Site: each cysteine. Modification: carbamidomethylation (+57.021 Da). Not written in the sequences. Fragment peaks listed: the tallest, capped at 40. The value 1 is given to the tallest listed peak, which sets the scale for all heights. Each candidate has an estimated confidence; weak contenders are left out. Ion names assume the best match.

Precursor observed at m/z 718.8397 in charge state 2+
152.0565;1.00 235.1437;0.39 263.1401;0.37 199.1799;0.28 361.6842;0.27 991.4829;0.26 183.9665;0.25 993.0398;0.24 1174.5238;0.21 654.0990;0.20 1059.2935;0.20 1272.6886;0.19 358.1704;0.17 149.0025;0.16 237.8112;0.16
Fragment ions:
1174.5238: y10
263.1401: b2
235.1437: a2
Shortlist:
1) VYFDTTTSM[Oxidation]LSR, 60%

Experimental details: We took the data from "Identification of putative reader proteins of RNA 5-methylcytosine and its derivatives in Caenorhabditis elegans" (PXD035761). organism=Caenorhabditis elegans. Sample details: material: whole worm lysate, RNA bait pulldown; time: gravid adult; medium: NGM plates with E. coli HB101. Peptides were produced with trypsin as the protease. The peptides were measured on Q Exactive. Processing: isotope clusters collapsed and converted to charge 1; other peaks left as measured.